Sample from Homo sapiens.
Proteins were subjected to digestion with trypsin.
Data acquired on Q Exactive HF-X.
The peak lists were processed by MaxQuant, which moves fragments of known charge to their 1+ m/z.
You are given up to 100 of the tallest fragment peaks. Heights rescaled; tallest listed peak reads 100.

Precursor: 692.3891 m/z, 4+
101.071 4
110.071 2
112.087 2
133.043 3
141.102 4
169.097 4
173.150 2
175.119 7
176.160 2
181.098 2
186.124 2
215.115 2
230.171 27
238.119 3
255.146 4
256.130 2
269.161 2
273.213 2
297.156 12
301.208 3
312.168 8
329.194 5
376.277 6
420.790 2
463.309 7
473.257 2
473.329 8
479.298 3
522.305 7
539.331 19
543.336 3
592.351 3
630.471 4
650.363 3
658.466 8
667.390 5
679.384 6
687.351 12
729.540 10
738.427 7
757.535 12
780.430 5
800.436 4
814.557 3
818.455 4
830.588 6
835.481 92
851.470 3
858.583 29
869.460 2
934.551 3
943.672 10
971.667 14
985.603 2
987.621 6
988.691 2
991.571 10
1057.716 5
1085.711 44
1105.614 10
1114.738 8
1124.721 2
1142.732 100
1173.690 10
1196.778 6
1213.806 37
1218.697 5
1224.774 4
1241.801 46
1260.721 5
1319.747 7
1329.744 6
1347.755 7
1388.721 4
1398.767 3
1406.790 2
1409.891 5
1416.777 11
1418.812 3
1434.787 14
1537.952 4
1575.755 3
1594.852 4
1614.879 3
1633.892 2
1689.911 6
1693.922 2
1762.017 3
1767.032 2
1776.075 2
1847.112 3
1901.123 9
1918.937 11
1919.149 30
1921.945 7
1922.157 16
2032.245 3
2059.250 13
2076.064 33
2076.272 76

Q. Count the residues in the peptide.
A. 21 residues.

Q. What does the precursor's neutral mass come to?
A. 2765.527 Da; that is (m/z − 1.00728) times 4.

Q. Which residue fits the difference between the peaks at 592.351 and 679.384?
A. The difference is 87.033, which corresponds to serine (S), residue mass 87.032.

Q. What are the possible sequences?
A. [TMT6plex]-K[TMT6plex]VTAEADSSSPTGILATSESK[TMT6plex] - firm, 98%

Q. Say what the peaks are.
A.
230.171 tag ion
376.277 y_1
420.790 b_4-H2O^2
463.309 y_2
592.351 y_3
679.384 y_4
780.430 y_5
830.588 a_4
851.470 y_6
858.583 b_4
987.621 b_5
1173.690 b_7
1260.721 b_8
1329.744 b_9-H2O
1347.755 b_9
1406.790 a_10
1416.777 b_10-H2O
1434.787 b_10
1614.879 b_12-H2O
1689.911 b_13

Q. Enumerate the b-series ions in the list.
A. b4, b5, b7, b8, b9, b10 and b13.

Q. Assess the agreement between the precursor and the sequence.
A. Theory gives m/z 692.3890; the error is then +0.2 ppm.

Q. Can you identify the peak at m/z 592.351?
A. You are looking at y_3 at m/z 592.351, which corresponds to the last 3 residues (ESK), charge 1+.